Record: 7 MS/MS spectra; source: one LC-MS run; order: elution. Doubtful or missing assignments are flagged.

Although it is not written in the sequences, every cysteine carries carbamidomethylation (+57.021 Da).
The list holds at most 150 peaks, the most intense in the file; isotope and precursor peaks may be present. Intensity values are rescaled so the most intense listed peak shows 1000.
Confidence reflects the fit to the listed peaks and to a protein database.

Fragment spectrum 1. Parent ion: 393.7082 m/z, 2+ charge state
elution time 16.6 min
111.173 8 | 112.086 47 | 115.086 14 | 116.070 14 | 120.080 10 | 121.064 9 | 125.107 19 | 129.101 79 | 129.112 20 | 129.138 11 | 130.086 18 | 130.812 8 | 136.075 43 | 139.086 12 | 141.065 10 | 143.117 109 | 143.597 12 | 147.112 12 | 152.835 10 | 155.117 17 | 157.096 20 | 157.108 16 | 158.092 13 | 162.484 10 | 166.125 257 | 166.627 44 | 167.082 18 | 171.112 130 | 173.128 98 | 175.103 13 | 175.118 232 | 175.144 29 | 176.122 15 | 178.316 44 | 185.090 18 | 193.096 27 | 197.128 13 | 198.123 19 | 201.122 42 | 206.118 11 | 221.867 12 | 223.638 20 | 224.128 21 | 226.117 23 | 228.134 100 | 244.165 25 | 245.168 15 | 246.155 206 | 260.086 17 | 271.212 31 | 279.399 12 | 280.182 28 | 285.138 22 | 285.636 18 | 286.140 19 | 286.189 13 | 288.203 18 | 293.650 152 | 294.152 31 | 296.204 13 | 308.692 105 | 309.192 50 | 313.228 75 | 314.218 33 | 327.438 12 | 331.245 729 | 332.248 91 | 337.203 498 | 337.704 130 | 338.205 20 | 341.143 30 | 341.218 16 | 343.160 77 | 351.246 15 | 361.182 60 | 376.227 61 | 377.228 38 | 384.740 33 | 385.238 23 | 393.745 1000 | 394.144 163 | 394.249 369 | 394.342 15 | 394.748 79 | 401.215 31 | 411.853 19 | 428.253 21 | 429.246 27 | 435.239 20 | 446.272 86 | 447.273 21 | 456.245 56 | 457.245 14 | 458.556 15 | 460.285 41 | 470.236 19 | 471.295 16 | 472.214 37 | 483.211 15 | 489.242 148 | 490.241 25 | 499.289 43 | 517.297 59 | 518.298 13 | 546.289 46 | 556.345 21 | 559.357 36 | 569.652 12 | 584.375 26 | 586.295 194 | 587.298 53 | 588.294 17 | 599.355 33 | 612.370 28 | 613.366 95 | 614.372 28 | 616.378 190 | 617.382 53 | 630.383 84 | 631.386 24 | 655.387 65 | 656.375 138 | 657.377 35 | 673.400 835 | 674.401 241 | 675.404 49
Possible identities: {"LSPQDAR": 0.70, "none of these": 0.30}
Peak assignments: [(175.12, "y(1)"), (246.16, "y(2)"), (586.30, "y(5)"), (293.65, "y(5)++"), (489.24, "y(4)"), (173.13, "a(2)"), (361.18, "y(3)"), (587.30, "y(5) isotope"), (112.09, "Imm-R-NH3"), (201.12, "b(2)"), (472.21, "y(4)-NH3"), (294.15, "y(5)++ isotope"), (490.24, "y(4) isotope"), (285.14, "y(5)-NH3++"), (129.11, "Imm-R"), (157.11, "y(1)-H2O"), (176.12, "y(1) isotope"), (158.09, "y(1)-NH3")]

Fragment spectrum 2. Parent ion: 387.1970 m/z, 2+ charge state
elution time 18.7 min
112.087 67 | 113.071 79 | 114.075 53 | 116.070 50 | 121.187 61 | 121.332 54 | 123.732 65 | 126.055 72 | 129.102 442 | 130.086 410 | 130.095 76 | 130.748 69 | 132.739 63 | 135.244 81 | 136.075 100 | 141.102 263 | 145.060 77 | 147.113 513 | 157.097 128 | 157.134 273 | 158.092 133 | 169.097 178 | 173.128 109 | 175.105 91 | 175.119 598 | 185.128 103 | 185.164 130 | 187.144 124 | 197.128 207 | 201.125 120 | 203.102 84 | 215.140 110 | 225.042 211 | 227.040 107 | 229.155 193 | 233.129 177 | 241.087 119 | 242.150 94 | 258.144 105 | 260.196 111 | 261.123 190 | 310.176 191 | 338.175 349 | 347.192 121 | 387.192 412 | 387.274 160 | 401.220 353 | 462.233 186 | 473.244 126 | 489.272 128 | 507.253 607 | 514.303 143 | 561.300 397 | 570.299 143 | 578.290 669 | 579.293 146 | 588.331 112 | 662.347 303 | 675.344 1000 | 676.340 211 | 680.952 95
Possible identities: unidentified

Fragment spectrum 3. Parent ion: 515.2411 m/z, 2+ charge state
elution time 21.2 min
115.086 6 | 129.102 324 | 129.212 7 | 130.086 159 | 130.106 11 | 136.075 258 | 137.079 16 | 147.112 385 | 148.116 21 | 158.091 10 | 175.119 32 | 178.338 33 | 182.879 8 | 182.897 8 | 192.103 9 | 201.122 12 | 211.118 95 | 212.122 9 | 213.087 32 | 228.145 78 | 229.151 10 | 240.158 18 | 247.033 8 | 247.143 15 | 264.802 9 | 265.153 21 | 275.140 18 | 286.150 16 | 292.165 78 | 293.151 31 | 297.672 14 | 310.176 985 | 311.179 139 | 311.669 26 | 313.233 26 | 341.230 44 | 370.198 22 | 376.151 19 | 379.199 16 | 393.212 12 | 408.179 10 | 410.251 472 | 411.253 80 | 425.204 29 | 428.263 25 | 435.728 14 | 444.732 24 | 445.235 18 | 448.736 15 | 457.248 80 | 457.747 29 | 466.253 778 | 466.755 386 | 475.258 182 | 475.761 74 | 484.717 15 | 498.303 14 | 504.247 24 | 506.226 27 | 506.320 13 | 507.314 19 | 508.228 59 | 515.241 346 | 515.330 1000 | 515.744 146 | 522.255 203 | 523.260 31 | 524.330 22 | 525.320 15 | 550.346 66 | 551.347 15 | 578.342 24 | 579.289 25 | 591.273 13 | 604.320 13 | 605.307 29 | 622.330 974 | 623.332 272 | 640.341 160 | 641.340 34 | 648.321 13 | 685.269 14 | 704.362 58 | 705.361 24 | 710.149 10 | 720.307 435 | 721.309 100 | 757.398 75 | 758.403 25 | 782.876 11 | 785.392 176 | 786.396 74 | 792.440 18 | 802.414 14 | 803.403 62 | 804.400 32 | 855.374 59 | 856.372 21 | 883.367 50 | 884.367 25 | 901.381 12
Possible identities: unidentified

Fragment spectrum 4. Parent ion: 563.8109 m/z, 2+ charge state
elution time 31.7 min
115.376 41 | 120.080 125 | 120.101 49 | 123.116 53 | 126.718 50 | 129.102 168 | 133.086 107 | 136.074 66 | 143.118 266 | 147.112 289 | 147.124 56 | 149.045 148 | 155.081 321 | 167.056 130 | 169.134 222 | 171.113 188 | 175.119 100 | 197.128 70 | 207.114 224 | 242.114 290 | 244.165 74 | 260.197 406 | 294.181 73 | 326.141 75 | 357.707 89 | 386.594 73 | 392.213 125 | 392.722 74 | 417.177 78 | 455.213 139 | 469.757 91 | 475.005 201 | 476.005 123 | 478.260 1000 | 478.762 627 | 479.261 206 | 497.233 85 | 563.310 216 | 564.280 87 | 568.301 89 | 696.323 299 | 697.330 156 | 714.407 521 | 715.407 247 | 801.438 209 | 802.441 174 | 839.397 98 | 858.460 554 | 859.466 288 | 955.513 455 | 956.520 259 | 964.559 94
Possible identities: not identified

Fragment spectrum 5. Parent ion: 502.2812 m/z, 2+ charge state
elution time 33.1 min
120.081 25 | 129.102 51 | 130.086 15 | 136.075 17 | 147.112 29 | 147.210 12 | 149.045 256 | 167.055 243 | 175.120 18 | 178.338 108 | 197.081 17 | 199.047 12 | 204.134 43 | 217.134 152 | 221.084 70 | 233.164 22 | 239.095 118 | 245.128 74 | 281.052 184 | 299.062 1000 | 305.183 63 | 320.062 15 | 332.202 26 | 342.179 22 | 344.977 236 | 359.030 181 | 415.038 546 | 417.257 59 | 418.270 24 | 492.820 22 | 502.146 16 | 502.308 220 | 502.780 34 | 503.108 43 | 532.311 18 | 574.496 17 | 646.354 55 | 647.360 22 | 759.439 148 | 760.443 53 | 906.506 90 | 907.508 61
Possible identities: {"PFLNNLTGK": 0.90}
PTMs: none; Formula: C46H74N12O13; Precursor error: -2.0 ppm
Peak assignments: [(217.13, "a(2)"), (759.44, "y(7)"), (906.51, "y(8)"), (245.13, "b(2)"), (305.18, "y(3)"), (907.51, "y(8) isotope"), (646.35, "y(6)"), (760.44, "y(7) isotope"), (129.10, "y(1)-H2O"), (204.13, "y(2)"), (147.11, "y(1)"), (120.08, "Imm-F"), (418.27, "y(4)"), (647.36, "y(6) isotope"), (532.31, "y(5)"), (130.09, "y(1)-NH3")]

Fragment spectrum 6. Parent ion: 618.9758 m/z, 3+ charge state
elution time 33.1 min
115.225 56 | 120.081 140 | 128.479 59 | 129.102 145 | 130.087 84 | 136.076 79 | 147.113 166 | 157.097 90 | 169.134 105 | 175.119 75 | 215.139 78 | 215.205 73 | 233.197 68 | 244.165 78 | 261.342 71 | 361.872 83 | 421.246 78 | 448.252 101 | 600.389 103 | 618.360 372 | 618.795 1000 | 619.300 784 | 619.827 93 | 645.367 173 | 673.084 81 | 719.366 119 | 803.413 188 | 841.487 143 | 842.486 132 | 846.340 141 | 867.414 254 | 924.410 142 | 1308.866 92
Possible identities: unidentified

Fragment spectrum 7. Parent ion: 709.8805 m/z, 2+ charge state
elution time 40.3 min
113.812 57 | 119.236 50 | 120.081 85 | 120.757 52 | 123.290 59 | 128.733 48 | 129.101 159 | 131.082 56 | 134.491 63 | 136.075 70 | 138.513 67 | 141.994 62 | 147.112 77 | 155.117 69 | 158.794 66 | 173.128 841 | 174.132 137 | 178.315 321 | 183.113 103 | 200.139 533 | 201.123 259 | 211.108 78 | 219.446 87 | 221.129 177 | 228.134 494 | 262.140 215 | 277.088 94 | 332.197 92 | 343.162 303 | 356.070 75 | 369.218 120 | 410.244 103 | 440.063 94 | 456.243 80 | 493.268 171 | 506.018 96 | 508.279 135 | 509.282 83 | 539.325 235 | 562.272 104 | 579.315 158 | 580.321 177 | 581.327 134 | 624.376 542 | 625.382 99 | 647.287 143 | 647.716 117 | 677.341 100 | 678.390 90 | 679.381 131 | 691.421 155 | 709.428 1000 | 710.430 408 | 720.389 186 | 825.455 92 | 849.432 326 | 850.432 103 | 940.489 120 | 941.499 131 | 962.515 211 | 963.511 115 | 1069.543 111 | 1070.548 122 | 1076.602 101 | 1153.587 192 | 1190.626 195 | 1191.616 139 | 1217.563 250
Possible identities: no confident match

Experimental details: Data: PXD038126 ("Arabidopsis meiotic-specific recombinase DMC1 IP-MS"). The sample comes from Arabidopsis thaliana. The study searched for regulators of the meiotic recombinase DMC1 stability in Arabidopsis by anti-FLAG immunoprecipitation-mass spectrometry of DMC1-FLAG transgenic plants, with empty-vector (FLAG) plants used to remove background interactors. Candidate interactors were analysed for GO enrichment and DMC1 ubiquitination sites were mapped. Anti-FLAG immunoprecipitation; reduction with DTT, acrylamide alkylation, FASP trypsin digestion; nanoLC (EASY-nLC 1200, C18) coupled to Orbitrap Fusion Lumos, HCD data-dependent MS/MS; Proteome Discoverer/Mascot search with lysine ubiquitination. The sample: treatment: anti-FLAG immunoprecipitation. Digest: trypsin. The measurements used Orbitrap Fusion Lumos as the mass spectrometer and HCD for fragmentation.